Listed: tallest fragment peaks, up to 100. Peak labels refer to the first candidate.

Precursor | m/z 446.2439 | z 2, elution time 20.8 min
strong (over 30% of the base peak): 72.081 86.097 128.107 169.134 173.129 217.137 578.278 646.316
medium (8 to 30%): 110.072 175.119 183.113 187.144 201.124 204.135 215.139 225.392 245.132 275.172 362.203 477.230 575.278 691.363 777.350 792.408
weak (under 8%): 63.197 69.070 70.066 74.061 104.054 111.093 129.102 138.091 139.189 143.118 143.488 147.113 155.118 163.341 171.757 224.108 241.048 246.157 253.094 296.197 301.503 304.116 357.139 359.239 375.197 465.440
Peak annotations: 147.113 [y(1)], 204.135 [y(2)], 275.172 [y(3)], 362.203 [y(4)], 477.230 [y(5)], 578.278 [y(6)], 691.363 [y(7)], 792.408 [y(8)], 201.124 [b(2)], 129.102 [y(1)-H2O], 183.113 [b(2)-H2O], 296.197 [b(3)-H2O], 173.129 [a(2)], 187.144 [internal TI-CO], 215.139 [internal TI], 304.116 [internal TDS], 72.081 [imm. V], 74.061 [imm. T], 86.097 [imm. L/I]
Sequence: VTITDSAGK
Chance of being right: 0.99
Other possibilities: n/a
Modifications: none
Theoretical neutral mass: 890.4709 Da
Cleavages seen: 8 of 8
Order not fixed by the main ion series: none

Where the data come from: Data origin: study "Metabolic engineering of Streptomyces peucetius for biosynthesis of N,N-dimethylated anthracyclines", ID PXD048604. The sample derives from Streptomyces peucetius subsp. caesius. Enzymatic digestion was performed using trypsin. Measured on Q Exactive HF (HCD).